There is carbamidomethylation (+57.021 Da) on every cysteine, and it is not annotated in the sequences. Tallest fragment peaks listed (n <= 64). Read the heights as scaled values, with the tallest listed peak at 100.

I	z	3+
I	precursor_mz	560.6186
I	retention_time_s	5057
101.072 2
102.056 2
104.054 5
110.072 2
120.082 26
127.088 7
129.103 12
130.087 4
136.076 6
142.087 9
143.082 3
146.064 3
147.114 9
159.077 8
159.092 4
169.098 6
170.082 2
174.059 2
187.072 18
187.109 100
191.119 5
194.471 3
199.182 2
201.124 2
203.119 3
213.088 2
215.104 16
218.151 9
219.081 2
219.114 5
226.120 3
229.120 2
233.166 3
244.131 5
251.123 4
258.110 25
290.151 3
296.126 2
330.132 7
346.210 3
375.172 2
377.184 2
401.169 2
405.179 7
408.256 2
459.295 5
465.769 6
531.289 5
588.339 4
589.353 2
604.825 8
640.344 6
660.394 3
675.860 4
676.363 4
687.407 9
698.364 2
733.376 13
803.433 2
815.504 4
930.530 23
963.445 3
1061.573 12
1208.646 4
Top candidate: DVDAAFMN(deam)KVELQAK
Estimated confidence: 0.99
PTMs: deamidation on N8 | Molecular formula: C73H118N18O25S | Theoretical neutral mass: 1678.8236 Da | Precursor error: +6.2 ppm | Intensity explained: 83% | From protein: Keratin, type II cytoskeletal 2 oral (KRT76, Q01546) | Protein's organism: Homo sapiens | Observed mass: 1678.834 Da
Interpreted peaks: {"y(1)": 147.114, "y(2)": 218.151, "y(3)": 346.210, "y(4)": 459.295, "y(5)": 588.339, "y(6)": 687.407, "y(7)": 815.504, "y(7)(2+)": 408.256, "y(8)": 930.530, "y(8)(2+)": 465.769, "y(9)": 1061.573, "y(9)(2+)": 531.289, "y(10)": 1208.646, "y(10)(2+)": 604.825, "y(11)(2+)": 640.344, "y(12)(2+)": 675.860, "y(13)(2+)": 733.376, "b(2)": 215.104, "b(3)": 330.132, "b(4)": 401.169, "y(1)-18": 129.103, "y(1)-17": 130.087, "y(2)-17": 201.124, "a(2)": 187.109, "internal AA": 143.082, "internal DA-28": 159.077, "internal DA": 187.072, "internal AF-28": 191.119, "internal AF": 219.114, "internal VE": 229.120, "internal N(deam)K": 244.131, "internal DAA": 258.110, "internal AAF": 290.151, "internal MN(deam)K": 375.172, "internal DAAF": 405.179, "imm. Q": 101.072, "imm. E": 102.056, "imm. M": 104.054, "imm. F": 120.082, "y(12)(2+) isotope": 676.363}

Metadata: Sample origin: Homo sapiens. Conditions of this sample: material: saliva; clinical group: healthy. The enzyme used for digestion was trypsin. Fragmentation | HCD.